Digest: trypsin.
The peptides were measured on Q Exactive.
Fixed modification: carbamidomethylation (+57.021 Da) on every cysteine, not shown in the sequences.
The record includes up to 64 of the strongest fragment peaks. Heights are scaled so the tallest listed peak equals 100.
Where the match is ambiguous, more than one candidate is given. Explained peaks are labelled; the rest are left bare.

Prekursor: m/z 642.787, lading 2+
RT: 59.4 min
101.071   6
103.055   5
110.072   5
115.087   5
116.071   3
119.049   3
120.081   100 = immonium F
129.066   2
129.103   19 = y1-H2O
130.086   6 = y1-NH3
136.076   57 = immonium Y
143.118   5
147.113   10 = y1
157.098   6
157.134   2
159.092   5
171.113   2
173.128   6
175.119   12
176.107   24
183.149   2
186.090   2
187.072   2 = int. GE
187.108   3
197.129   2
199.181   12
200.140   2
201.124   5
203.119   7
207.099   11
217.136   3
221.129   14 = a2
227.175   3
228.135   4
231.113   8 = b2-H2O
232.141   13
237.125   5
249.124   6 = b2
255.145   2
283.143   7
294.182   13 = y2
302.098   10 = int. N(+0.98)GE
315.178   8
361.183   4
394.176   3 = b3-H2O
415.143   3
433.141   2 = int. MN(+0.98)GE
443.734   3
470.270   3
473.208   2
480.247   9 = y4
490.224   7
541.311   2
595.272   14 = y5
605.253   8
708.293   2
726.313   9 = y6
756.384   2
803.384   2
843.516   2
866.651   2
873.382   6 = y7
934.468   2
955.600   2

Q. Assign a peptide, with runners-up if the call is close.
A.
* FTYFMN(+0.98)GEFK: 99%

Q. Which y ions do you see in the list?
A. y1, y2, y4, y5, y6 and y7.

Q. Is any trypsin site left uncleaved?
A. No missed sites.